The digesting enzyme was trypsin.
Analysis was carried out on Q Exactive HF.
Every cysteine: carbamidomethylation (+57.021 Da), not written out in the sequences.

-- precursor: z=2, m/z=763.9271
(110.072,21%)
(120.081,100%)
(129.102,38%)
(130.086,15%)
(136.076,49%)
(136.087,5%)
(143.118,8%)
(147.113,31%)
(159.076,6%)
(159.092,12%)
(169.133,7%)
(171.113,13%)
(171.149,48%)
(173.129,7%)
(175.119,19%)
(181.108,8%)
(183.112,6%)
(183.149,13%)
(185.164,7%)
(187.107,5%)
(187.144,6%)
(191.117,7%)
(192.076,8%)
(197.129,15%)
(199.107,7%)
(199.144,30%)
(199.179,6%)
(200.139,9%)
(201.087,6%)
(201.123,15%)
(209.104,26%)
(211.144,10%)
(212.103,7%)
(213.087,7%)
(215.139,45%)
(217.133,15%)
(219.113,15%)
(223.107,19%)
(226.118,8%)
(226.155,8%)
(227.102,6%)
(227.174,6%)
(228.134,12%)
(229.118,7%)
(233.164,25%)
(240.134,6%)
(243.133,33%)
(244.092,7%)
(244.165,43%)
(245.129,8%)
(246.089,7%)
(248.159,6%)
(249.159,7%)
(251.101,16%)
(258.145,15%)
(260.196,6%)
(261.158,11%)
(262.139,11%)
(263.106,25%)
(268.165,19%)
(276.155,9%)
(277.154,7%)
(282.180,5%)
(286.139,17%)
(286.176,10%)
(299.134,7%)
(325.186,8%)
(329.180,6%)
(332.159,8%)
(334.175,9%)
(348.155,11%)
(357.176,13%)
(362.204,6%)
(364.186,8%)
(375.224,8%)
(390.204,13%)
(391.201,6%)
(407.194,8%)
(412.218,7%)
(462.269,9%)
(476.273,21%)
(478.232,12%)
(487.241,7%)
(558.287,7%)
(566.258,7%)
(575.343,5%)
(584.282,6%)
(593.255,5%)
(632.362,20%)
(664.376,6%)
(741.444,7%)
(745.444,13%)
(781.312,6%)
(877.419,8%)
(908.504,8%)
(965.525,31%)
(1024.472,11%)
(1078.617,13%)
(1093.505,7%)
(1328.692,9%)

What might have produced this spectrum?
VVSYLGYLGVTLDK
Certainty: 99%

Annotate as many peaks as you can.
136.076  Y immonium
171.149  a2
129.102  y1-H2O
147.113  y1
965.525  y9
199.144  b2
476.273  y4
632.362  y6
268.165  b3-H2O
130.086  y1-NH3
258.145  int. GVT
1078.617  y10
745.444  y7
262.139  y2
286.176  b3
334.175  int. YLG
1328.692  y12
375.224  y3
908.504  y8
364.186  int. SYL
240.134  int. GVT-H2O
575.343  y5